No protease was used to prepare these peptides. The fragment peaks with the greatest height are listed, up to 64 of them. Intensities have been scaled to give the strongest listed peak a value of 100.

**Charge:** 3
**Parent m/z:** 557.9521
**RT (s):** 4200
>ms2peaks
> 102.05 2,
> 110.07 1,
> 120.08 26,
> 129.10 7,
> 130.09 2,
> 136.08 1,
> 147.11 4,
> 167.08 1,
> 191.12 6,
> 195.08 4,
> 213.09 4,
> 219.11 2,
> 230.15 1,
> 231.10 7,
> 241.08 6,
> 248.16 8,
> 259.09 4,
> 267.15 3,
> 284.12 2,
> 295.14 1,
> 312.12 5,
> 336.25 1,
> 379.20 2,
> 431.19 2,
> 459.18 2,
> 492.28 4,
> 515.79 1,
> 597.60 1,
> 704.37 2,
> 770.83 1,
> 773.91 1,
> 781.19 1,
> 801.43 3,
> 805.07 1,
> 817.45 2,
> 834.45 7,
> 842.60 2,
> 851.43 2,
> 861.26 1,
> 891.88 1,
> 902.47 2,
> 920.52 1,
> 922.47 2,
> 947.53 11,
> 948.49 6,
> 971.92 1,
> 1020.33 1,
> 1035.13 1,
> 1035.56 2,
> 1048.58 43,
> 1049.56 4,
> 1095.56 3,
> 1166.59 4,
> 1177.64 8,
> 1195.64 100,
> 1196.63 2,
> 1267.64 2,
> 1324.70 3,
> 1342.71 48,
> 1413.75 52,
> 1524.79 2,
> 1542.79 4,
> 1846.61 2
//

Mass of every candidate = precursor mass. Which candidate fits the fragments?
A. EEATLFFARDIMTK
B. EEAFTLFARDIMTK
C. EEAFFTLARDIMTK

Final answer: C, EEAFFTLARDIMTK. Matched b and y ions: 9 for A, 10 for B and 12 for C.

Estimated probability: 99%
Peak annotations:
102.05	a1
120.08	immonium F
129.10	y1-H2O
130.09	y1-NH3
147.11	y1
191.12	internal AF-CO
219.11	internal AF
230.15	y2-H2O
231.10	a2
241.08	b2-H2O
248.16	y2
259.09	b2
267.15	internal FF-CO
295.14	internal FF
312.12	b3-H2O
379.20	y3
459.18	b4-H2O
492.28	y4
515.79	y9-H2O^2
834.45	y7
947.53	y8
1048.58	y9
1177.64	y10-H2O
1195.64	y10
1324.70	y11-H2O
1342.71	y11
1413.75	y12
1524.79	y13-H2O
1542.79	y13